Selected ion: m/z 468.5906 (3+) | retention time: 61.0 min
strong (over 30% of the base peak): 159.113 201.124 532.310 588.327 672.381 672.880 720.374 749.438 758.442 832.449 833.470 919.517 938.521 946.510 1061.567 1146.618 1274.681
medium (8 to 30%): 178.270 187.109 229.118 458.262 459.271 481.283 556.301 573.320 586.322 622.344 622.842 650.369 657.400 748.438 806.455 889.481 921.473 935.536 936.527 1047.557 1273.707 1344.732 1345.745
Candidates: {"DIVDIKGMGTVQK": 0.99}
Mods: none
Formula: C60H106N16O20S
Calculated mass: 1402.7490 Da
Intensity explained: 51%
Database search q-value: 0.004
Protein: Large ribosomal subunit protein eL21 (RPL21, P46778)
Location: 38-50
Precursor neutral mass: 1402.750 Da
Residues whose order the peaks leave open: D1-I2, V3-D4
Fragment ions: 532.310 y5; 720.374 y7; 481.283 y9^2+; 588.327 y11^2+; 459.271 z4; 832.449 z8; 229.118 b2; 556.301 b5; 573.320 c5; 758.442 c7; 889.481 c8; 946.510 c9; 1047.557 c10; 1146.618 c11; 1274.681 c12; 458.262 y4-NH3; 1061.567 z10+H; 201.124 a2

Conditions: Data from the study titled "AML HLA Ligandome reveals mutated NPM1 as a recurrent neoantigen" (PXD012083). Sample source (organism): Homo sapiens. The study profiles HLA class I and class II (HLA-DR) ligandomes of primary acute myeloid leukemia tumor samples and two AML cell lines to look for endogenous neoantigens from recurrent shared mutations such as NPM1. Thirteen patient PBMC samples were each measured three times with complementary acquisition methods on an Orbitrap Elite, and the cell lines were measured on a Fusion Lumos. Digestion protocol: none (no protease). Fragmentation was done with EThcD.